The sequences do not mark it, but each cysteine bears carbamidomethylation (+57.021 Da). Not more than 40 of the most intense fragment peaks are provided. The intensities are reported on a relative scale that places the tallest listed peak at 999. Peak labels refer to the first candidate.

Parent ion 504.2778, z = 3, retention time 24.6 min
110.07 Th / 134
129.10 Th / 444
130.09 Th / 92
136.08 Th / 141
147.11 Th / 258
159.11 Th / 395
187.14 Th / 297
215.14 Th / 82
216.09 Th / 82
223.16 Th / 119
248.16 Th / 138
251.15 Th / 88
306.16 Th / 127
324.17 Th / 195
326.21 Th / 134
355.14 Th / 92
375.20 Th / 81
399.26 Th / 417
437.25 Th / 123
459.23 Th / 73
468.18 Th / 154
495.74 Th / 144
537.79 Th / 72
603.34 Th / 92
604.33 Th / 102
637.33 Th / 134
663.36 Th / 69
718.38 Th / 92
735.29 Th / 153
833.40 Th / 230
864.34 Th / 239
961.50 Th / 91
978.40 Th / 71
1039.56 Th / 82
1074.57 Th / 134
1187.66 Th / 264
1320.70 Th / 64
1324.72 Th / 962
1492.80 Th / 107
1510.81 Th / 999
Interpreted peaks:
m/z 147.11: y1
m/z 248.16: y2
m/z 603.34: y5
m/z 718.38: y6
m/z 833.40: y7
m/z 961.50: y8
m/z 1074.57: y9
m/z 537.79: y9++
m/z 1187.66: y10
m/z 1324.72: y11
m/z 324.17: b3
m/z 437.25: b4
m/z 129.10: y1-H2O
m/z 130.09: y1-NH3
m/z 306.16: b3-H2O
m/z 159.11: a2
m/z 1510.81: parent
m/z 187.14: internal-LT-CO
m/z 215.14: internal-LT
m/z 223.16: internal-HL-CO
m/z 251.15: internal-HL
m/z 110.07: H immonium
Ranked matches:
1) SVHLLKDDNQLTK (almost certain)
Mods: none
Calculated mass: 1509.8151 Da
Error: -2.3 ppm
Protein match: TEP1-F (Q8IT76)
Position in protein: 633-645
Taxon: Ornithodoros moubata
Observed mass: 1509.812 Da
Stretches of unproven order: S1-V2, N9-L11

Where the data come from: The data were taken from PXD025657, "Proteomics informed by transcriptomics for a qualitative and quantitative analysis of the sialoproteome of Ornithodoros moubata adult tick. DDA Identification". Organism of origin: Ornithodoros moubata. Recorded for this sample: material: saliva; time: adult. Digested with trypsin. Measured on TripleTOF 6600.